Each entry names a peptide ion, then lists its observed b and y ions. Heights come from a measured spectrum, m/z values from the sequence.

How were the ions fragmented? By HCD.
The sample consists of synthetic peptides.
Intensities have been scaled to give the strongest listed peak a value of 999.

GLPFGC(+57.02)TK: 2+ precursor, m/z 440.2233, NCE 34
(147.11 66) = y1
(171.11 69) = b2
(248.16 158) = y2
(355.17 433) = y6(2+)
(408.19 108) = y3
(465.21 625) = y4
(612.28 999) = y5
(709.33 351) = y6

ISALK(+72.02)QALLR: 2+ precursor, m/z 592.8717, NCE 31
(175.12 999) = y1
(201.12 275) = b2
(288.20 103) = y2
(385.24 42) = b4
(400.75 67) = y6(2+)
(401.29 43) = y3
(457.30 142) = y7(2+)
(472.32 166) = y4
(600.38 469) = y5
(800.50 484) = y6
(913.58 300) = y7
(984.62 297) = y8
(1071.65 309) = y9

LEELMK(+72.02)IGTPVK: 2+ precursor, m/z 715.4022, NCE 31
(147.11 435) = y1
(243.13 999) = b2
(246.18 193) = y2
(343.23 627) = y3
(372.18 567) = b3
(444.28 188) = y4
(473.28 22) = y8(2+)
(485.26 69) = b4
(501.30 438) = y5
(529.82 35) = y9(2+)
(614.39 440) = y6
(658.86 29) = y11(2+)
(814.50 596) = y7
(816.42 88) = b6
(945.54 489) = y8
(1058.63 287) = y9
(1087.57 22) = b9
(1187.67 223) = y10

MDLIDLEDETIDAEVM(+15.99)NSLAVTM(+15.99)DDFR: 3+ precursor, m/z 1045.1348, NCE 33
(175.12 310) = y1
(247.07 686) = b2
(322.19 942) = y2
(360.16 999) = b3
(437.21 236) = y3
(473.24 121) = b4
(542.26 63) = y9(2+)
(552.24 170) = y4
(588.27 307) = b5
(699.28 118) = y5
(701.35 197) = b6
(800.32 861) = y6
(830.40 164) = b7
(899.39 601) = y7
(945.42 65) = b8
(970.43 854) = y8
(1074.47 67) = b9
(1083.51 349) = y9
(1170.55 233) = y10
(1175.51 126) = b10
(1284.59 243) = y11
(1403.62 58) = b12
(1431.62 89) = y12

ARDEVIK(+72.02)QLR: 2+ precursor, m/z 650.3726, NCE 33
(175.12 999) = y1
(228.15 144) = b2
(288.20 69) = y2
(343.17 180) = b3
(416.26 115) = y3
(442.75 96) = b7(2+)
(472.22 189) = b4
(506.77 70) = b8(2+)
(571.28 110) = b5
(614.85 74) = y9(2+)
(616.38 266) = y4
(684.37 296) = b6
(729.46 303) = y5
(828.53 323) = y6
(884.48 241) = b7
(957.57 341) = y7
(1012.54 255) = b8
(1072.60 629) = y8
(1125.63 193) = b9

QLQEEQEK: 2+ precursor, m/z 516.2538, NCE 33
(147.11 493) = y1
(242.15 999) = b2
(276.16 294) = y2
(404.21 297) = y3
(533.26 516) = y4
(662.30 472) = y5

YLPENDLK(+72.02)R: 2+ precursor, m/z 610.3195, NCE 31
(175.12 103) = y1
(277.15 88) = b2
(302.18 7) = y4(2+)
(359.20 11) = y5(2+)
(374.21 1) = b3
(375.24 31) = y2
(423.72 3) = y6(2+)
(472.25 999) = y7(2+)
(488.32 87) = y3
(503.25 2) = b4
(523.26 1) = b8(2+)
(528.79 26) = y8(2+)
(603.35 56) = y4
(717.39 306) = y5
(846.43 198) = y6
(943.48 662) = y7
(1056.57 11) = y8

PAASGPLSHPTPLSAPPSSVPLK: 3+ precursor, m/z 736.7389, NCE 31
(147.11 875) = y1
(169.10 761) = b2
(240.13 487) = b3
(260.20 633) = y2
(327.17 236) = b4
(357.25 999) = y3
(384.19 400) = b5
(412.75 148) = y8(2+)
(543.35 59) = y5
(613.83 244) = b13(2+)
(657.35 49) = b14(2+)
(681.36 13) = b8
(692.86 47) = b15(2+)
(727.43 67) = y7
(741.39 51) = b16(2+)
(764.43 147) = y15(2+)
(818.42 164) = b9
(824.49 743) = y8
(895.52 71) = y9
(941.53 267) = y19(2+)
(982.56 222) = y10
(985.04 61) = y20(2+)
(1020.56 61) = y21(2+)
(1031.55 54) = b22(2+)
(1056.08 322) = y22(2+)
(1095.64 41) = y11
(1192.69 98) = y12
(1384.72 90) = b15
(1390.79 179) = y14
(1527.85 54) = y15

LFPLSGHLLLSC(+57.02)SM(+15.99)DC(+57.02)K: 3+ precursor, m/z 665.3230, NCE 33
(147.11 663) = y1
(261.16 999) = b2
(924.43 934) = b16(2+)

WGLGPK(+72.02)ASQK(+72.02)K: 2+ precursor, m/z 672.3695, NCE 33
(147.11 206) = y1
(244.11 889) = b2
(347.23 314) = y2
(356.19 52) = b6(2+)
(357.19 83) = b3
(414.21 80) = b4
(465.77 518) = y7(2+)
(475.29 76) = y3
(494.28 348) = y8(2+)
(550.82 108) = y9(2+)
(562.32 421) = y4
(633.36 570) = y5
(782.42 29) = b7
(833.47 180) = y6
(930.53 680) = y7
(987.55 999) = y8
(997.51 61) = b9
(1100.63 173) = y9
(1157.65 366) = y10

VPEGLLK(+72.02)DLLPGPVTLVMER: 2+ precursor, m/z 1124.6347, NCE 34
(175.12 69) = y1
(197.13 57) = b2
(326.17 25) = b3
(383.19 36) = b4
(496.28 65) = b5
(609.36 51) = b6
(809.48 21) = b7
(924.50 92) = b8
(944.52 35) = y8
(1001.54 38) = y9
(1037.58 46) = b19(2+)
(1037.59 46) = b9
(1098.60 999) = y10
(1150.67 25) = b10
(1211.68 192) = y11
(1324.77 140) = y12
(1439.79 191) = y13
(1639.91 114) = y14
(1752.99 48) = y15

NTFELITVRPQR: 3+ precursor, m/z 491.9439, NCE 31
(175.12 162) = y1
(200.62 8) = y3(2+)
(216.10 186) = b2
(278.67 8) = y4(2+)
(328.20 26) = y5(2+)
(363.17 26) = b3
(378.73 152) = y6(2+)
(400.23 96) = y3
(435.27 232) = y7(2+)
(491.81 622) = y8(2+)
(556.33 568) = y4
(556.33 568) = y9(2+)
(586.33 26) = b10(2+)
(629.87 999) = y10(2+)
(650.36 2) = b11(2+)
(655.40 3) = y5
(680.39 175) = y11(2+)
(756.45 22) = y6
(869.53 17) = y7
(982.62 16) = y8

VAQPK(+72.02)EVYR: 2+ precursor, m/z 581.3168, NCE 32
(171.11 213) = b2
(175.12 62) = y1
(299.17 124) = b3
(338.18 61) = y2
(383.71 34) = y5(2+)
(396.22 2) = b4
(432.23 396) = y6(2+)
(437.25 65) = y3
(496.26 6) = y7(2+)
(566.29 105) = y4
(596.34 1) = b5
(725.38 3) = b6
(766.41 70) = y5
(824.45 1) = b7
(863.46 999) = y6
(991.52 103) = y7
(1062.56 51) = y8